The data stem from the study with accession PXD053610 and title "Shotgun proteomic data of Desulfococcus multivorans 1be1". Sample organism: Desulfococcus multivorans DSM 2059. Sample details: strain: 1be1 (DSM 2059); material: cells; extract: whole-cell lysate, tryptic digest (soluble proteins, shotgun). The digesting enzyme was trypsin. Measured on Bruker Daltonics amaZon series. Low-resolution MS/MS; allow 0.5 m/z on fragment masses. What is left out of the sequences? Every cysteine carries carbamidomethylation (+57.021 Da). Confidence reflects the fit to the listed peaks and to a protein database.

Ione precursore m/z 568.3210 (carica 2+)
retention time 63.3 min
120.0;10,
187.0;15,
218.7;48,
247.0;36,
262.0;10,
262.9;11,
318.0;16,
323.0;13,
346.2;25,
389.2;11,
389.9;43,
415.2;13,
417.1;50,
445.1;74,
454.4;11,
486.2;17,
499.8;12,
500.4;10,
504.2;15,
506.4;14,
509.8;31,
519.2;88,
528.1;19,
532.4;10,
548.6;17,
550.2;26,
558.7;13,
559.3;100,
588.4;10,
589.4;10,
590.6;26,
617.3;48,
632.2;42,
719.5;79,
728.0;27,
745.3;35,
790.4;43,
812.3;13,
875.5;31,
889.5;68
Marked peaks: 262.0 y2 +SR; 389.9 y3 +Q; 519.2 y4 +E; 632.2 y5 +I; 719.5 y6 +S; 790.4 y7 +A; 889.5 y8 +V; 445.1 y8++; 247.0 b2 +VF; 346.2 b3 +V; 417.1 b4 +A; 504.2 b5 +S; 617.3 b6 +I; 486.2 b5-H2O; 318.0 a3; 389.2 a4; 559.3 prec-H2O++; 120.0 imm F
Proposed peptide: VFVASIEQSR (99%)
Modified residues: none
Precursor error: +21.2 ppm
Bonds covered: 7 of 9
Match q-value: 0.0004
Protein: Aldehyde ferredoxin oxidoreductase (dsmv_2380, S7V1W3)
Location: 172-181
Taxon: Desulfococcus multivorans
Order not shown by the fragments: V1-F2, S9-R10